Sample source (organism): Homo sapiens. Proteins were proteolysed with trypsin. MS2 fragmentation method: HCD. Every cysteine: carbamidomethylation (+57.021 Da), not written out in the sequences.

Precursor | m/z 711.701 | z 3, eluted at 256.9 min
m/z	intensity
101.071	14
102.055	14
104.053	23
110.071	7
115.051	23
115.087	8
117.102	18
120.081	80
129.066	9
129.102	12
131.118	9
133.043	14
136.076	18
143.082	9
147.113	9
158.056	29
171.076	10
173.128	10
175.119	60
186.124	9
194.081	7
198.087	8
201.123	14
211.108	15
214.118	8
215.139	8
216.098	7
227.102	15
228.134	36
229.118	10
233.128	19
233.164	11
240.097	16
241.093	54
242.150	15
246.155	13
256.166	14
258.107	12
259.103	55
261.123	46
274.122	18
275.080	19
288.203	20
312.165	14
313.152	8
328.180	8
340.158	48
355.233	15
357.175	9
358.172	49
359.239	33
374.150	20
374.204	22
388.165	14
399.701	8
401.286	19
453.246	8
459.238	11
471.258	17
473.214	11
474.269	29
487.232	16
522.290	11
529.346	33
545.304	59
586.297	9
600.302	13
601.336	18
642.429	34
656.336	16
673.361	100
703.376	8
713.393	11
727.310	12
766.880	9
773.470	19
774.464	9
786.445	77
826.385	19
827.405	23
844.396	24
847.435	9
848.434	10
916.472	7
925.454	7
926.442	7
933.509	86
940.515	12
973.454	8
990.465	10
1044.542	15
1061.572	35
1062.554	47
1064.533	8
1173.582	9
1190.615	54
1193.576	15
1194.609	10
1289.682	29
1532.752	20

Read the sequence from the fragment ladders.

Precursor record: m/z 711.701 | charge 3+ | neutral mass 2132.081 Da.

y ladder, read from the C-terminal end, beginning with water plus a proton (19.018):
y1 175.119: +156.101 = R
y2 246.155: +71.036 = A
y3 359.239: +113.084 = L/I
y4 474.269: +115.030 = D
y5 545.304: +71.035 = A
y6 673.361: +128.057 = Q
y7 786.445: +113.084 = L/I
y8 933.509: +147.064 = F
y9 1061.572: +128.063 = Q
y10 1190.615: +129.043 = E
y11 1289.682: +99.067 = V
Difference between MH+ and the last y ion: 843.41 = residues left unassigned

b series (read from the N-terminus; start 1.007, a proton):
b1 158.056: +157.049 = N with the terminal +43.01
b2 259.103: +101.047 = T
b3 358.172: +99.069 = V
b4 471.258: +113.086 = L/I
b 844.396: +373.138 = residues left unassigned

Partial sequence: [+43.0058]-NTVL{373.138}VEQFLQADLAR. Leu and Ile weigh the same, so both are written L.

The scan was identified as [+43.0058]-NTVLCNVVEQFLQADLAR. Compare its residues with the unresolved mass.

373.138 = C[+57.0215]NV (calculated 373.142)
Whole peptide: calculated 2132.068 Da, measured 2132.081.

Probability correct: 99%
Identified fragments: y6 at 673.361, y8 at 933.509, Imm-F at 120.081, y7 at 786.445, y1 at 175.119, y5 at 545.304, b2 at 259.103, y10 at 1190.615, b2-H2O at 241.093, b3 at 358.172, b3-H2O at 340.158, y9 at 1061.572, y3 at 359.239, b1 at 158.056, y11 at 1289.682, y4 at 474.269, b7 at 844.396, int(CNV) at 374.150, b7-H2O at 826.385, int(CN) at 275.080, int(LC) at 274.122, b4 at 471.258, y6-NH3 at 656.336, int(EQ-H2O) at 240.097, int(VLCN) at 487.232, y9-NH3 at 1044.542, int(VE-H2O) at 211.108, int(LQ) at 242.150, Imm-C(cam) at 133.043, Imm-E at 102.055, Imm-Q at 101.071, int(TV) at 201.123, int(LCN) at 388.165, y2 at 246.155, int(EQ) at 258.107, y9-H2O++ at 522.290, int(CNVV) at 473.214, int(VE) at 229.118, int(TV-CO) at 173.128, y10-NH3 at 1173.582, int(VEQ) at 357.175, int(NV-CO) at 186.124, y6-H2O++ at 328.180, b4-H2O at 453.246, int(NV) at 214.118, b8-NH3 at 926.442, b8-H2O at 925.454